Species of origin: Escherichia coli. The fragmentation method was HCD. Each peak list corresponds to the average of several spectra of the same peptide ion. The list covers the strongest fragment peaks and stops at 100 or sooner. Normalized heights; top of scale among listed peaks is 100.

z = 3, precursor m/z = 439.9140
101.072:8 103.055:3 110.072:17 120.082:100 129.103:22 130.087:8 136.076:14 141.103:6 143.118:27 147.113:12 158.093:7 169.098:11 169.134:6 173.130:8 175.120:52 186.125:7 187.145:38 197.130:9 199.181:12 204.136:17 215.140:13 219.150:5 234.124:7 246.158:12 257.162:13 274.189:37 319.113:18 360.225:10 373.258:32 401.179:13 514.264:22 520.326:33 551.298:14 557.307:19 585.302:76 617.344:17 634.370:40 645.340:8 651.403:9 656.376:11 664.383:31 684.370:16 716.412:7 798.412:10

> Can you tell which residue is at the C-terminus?
R, arginine.

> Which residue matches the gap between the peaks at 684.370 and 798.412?
For a gap of 114.042, the match is asparagine (N), with residue mass 114.043.

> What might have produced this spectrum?
ERDLAVNFVVR 0.99

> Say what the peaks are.
immonium F 120.08; b5 585.30; y1 175.12; y5 634.37; y2 274.19; y4 520.33; y3 373.26; b4 514.26; a5 557.31; y5-NH3 617.34; b6 684.37; b3 401.18; y2-NH3 257.16; a6 656.38; b7 798.41; y6-NH3 716.41; y1-NH3 158.09

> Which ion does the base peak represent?
The ion immonium F accounts for m/z 120.082: the immonium ion of phenylalanine.

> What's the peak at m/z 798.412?
Peak at m/z 798.412, assigned b7: the first 7 residues (ERDLAVN), charge 1+.

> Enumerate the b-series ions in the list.
b3, b4, b5, b6 and b7.